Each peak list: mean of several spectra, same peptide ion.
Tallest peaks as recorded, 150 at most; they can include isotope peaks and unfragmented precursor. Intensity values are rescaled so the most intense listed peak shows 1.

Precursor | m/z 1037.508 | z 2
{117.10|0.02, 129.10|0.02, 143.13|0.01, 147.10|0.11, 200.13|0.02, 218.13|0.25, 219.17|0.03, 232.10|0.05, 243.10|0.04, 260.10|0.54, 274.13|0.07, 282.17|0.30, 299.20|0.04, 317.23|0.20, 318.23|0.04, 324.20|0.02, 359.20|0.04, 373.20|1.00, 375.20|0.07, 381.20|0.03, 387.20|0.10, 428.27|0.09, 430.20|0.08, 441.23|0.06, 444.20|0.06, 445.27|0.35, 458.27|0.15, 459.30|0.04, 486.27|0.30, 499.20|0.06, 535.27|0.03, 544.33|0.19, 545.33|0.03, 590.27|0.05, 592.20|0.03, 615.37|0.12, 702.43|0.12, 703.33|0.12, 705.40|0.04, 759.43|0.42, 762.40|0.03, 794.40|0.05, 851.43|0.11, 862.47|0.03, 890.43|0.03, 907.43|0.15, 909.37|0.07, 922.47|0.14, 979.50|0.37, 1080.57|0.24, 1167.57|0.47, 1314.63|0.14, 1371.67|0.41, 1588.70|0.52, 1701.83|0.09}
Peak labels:
- y1+, 147.10
- y2+, 218.13
- y3+, 317.23
- y4+, 445.27
- y5+, 544.33
- y6+, 615.37
- y7+, 702.43
- y8+, 759.43
- y9+, 922.47
- y10+, 979.50
- y11+, 1080.57
- y12+, 1167.57
- y13+, 1314.63
- y14+, 1371.67
- y16+, 1588.70
- y17+, 1701.83
- y17++, 851.43
- b2+, 260.10
- b3+, 373.20
- b4+, 486.27
- b6+, 703.33
- b8+, 907.43
- y1-H2O+, 129.10
- y2-H2O+, 200.13
- y3-H2O+, 299.20
- y4-NH3+, 428.27
- b2-NH3+, 243.10
- b8-NH3+, 890.43
- a2+, 232.10
- a4+, 458.27
- y5+ isotope, 545.33
Best candidate: VC[Carbamidomethyl]LIGC[Carbamidomethyl]GFSTGYGSAVQVAK
Confidence: 99%
PTMs: carbamidomethylation on C2 and carbamidomethylation on C6; Formula: C90H144N24O28S2; Calculated monoisotopic mass: 2073.0023 Da; Intensity explained: 83%; From protein: Alcohol dehydrogenase 1 (Adh1, P06757); Position in protein: 171-190; Species: Rattus norvegicus; Residues the ladder does not order: V1-C2, G5-C6

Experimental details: The sample was prepared from Rattus norvegicus. Fragmentation by CID. Low-resolution MS/MS; allow 0.5 m/z on fragment masses.